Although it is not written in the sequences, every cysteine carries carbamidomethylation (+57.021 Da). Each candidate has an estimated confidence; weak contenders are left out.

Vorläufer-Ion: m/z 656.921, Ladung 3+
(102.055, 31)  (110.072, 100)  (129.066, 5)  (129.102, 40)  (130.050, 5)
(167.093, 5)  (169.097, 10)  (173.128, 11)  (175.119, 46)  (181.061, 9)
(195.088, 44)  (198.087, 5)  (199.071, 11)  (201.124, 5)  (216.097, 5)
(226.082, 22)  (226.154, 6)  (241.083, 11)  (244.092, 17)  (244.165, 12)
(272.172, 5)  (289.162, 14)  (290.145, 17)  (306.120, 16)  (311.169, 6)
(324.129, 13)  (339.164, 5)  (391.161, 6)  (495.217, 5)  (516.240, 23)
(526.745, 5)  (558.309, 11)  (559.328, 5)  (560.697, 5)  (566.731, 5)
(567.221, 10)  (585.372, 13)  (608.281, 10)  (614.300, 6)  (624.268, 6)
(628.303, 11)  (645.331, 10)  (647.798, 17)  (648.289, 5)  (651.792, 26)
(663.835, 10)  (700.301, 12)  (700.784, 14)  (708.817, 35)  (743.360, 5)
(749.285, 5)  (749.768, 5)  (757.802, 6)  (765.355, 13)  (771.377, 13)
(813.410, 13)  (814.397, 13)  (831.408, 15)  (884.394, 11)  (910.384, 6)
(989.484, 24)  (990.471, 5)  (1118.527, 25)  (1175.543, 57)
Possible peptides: {"ENLNSYQRNS(+79.97)S(+79.97)PEDR": "65%", "ENLNS(+79.97)YQRNSS(+79.97)PEDR": "15%", "ENLNSY(+79.97)QRNSS(+79.97)PEDR": "5%"}
The site of the modification is ambiguous.
From protein: Pre-mRNA-splicing factor CWC22 homolog (CWC22, Q9HCG8)
Residues: 18-32
Taxon: Homo sapiens
Neutral mass: 1967.741 Da
Assignments, assuming the first:
(102.055, 31) [a(1)]  (110.072, 100) [unknown]  (129.066, 5) [unknown]  (129.102, 40) [unknown]  (130.050, 5) [unknown]
(167.093, 5) [unknown]  (169.097, 10) [unknown]  (173.128, 11) [unknown]  (175.119, 46) [y(1)]  (181.061, 9) [unknown]
(195.088, 44) [unknown]  (198.087, 5) [unknown]  (199.071, 11) [unknown]  (201.124, 5) [unknown]  (216.097, 5) [a(2)]
(226.082, 22) [b(2)-H2O]  (226.154, 6) [unknown]  (241.083, 11) [unknown]  (244.092, 17) [b(2)]  (244.165, 12) [unknown]
(272.172, 5) [unknown]  (289.162, 14) [unknown]  (290.145, 17) [y(2)]  (306.120, 16) [unknown]  (311.169, 6) [unknown]
(324.129, 13) [unknown]  (339.164, 5) [b(3)-H2O]  (391.161, 6) [unknown]  (495.217, 5) [unknown]  (516.240, 23) [y(4)]
(526.745, 5) [unknown]  (558.309, 11) [unknown]  (559.328, 5) [unknown]  (560.697, 5) [y(8)^2]  (566.731, 5) [unknown]
(567.221, 10) [unknown]  (585.372, 13) [unknown]  (608.281, 10) [unknown]  (614.300, 6) [unknown]  (624.268, 6) [prec-H3PO4^3]
(628.303, 11) [unknown]  (645.331, 10) [unknown]  (647.798, 17) [unknown]  (648.289, 5) [unknown]  (651.792, 26) [unknown]
(663.835, 10) [unknown]  (700.301, 12) [unknown]  (700.784, 14) [y(11)-H3PO4^2]  (708.817, 35) [unknown]  (743.360, 5) [unknown]
(749.285, 5) [unknown]  (749.768, 5) [y(11)^2]  (757.802, 6) [y(12)-H3PO4^2]  (765.355, 13) [unknown]  (771.377, 13) [unknown]
(813.410, 13) [unknown]  (814.397, 13) [unknown]  (831.408, 15) [unknown]  (884.394, 11) [unknown]  (910.384, 6) [unknown]
(989.484, 24) [unknown]  (990.471, 5) [unknown]  (1118.527, 25) [unknown]  (1175.543, 57) [unknown]
Apparently also in the isolation window: HGESAWNLENR, 2+, precursor 656.81. Ions: b(2) 195.088, y(2) 289.162, b(3) 324.129, y(5) 645.331, y(6) 831.408, y(8) 989.484, y(9) 1118.527, y(10) 1175.543

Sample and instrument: Derived from Homo sapiens. Sample details: health: multiple myeloma; strain: AMO-1; extract: phosphopeptide enrichment (Fe3+-IMAC). Proteolysis: trypsin. Instrument: Q Exactive Plus, HCD.